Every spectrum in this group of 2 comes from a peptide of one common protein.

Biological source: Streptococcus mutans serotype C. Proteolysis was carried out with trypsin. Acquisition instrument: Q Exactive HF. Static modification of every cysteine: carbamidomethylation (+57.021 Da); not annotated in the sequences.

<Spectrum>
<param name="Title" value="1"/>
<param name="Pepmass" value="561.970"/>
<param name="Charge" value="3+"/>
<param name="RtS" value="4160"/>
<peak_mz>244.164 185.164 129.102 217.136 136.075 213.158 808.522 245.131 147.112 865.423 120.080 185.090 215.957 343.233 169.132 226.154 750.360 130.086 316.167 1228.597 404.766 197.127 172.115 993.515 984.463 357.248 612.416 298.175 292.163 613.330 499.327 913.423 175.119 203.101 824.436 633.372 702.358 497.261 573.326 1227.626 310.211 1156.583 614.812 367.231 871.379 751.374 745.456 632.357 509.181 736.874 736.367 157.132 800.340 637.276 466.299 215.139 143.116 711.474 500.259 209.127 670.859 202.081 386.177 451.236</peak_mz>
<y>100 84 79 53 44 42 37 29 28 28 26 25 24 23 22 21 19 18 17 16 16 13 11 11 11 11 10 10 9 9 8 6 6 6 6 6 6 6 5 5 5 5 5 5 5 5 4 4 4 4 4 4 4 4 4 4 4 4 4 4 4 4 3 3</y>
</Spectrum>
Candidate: VLMIAYKYESEIPK (99%)
Ion assignments:
129.102,y(1)-H2O+
130.086,y(1)-NH3+
136.075,Y immonium
147.112,y(1)+
185.164,a(2)+
213.158,b(2)+
226.154,y(2)-H2O+
244.164,y(2)+
316.167,internal MIA
357.248,y(3)+
497.261,y(8)++
509.181,internal YESE
573.326,y(5)+
670.859,y(11)++
702.358,y(6)+
736.367,y(12)++
736.874,y(12)++ isotope
865.423,y(7)+
993.515,y(8)+
1156.583,y(9)+
1227.626,y(10)+

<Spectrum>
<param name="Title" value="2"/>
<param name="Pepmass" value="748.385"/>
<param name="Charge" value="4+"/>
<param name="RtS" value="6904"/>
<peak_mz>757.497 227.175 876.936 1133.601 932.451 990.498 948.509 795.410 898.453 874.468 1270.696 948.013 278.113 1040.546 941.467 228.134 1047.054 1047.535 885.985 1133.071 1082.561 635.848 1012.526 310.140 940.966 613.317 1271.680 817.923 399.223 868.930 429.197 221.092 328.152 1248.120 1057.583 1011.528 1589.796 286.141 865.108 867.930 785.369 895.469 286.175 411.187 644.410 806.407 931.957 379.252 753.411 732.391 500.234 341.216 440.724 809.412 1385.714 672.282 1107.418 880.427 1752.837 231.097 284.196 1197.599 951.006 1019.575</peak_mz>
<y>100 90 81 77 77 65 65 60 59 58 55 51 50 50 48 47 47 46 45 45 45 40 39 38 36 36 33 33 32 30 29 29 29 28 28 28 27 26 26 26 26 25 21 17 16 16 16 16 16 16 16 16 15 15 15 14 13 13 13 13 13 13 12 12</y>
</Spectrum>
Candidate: LIGDPTETALVQYGFDHNFDIREVLK (99%)
Ion assignments:
221.092,internal YG
227.175,b(2)+
228.134,internal VQ
231.097,internal TE
284.196,b(3)+
286.141,internal IGD
286.175,internal TAL
310.140,internal PTE-H2O
328.152,internal PTE
341.216,internal LVQ
379.252,y(6)++
399.223,b(4)+
429.197,internal PTET
500.234,internal PTETA
613.317,internal PTETAL
635.848,y(10)++
644.410,y(5)+
757.497,y(6)+
795.410,y(13)++
809.412,b(8)-H2O+
867.930,y(14)-H2O++
876.936,y(14)++
880.427,b(9)-H2O+
898.453,b(9)+
931.957,y(15)-H2O++
932.451,y(15)-NH3++
940.966,y(15)++
941.467,y(15)++ isotope
990.498,y(16)++
1011.528,b(10)+
1019.575,y(8)+
1047.054,y(17)++
1082.561,y(18)++
1133.071,y(19)++
1197.599,y(20)++
1248.120,y(21)++
1270.696,y(10)+
1385.714,y(11)+
1589.796,y(13)+
1752.837,y(14)+

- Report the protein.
  P-type Ca(2+) transporter (IGS65_004415, A0AAX1K4V7).

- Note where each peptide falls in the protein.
  LIGDPTETALVQYGFDHNFDIREVLK (388-413), VLMIAYKYESEIPK (490-503).

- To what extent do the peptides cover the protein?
  Coverage = 40/893 residues = 4%.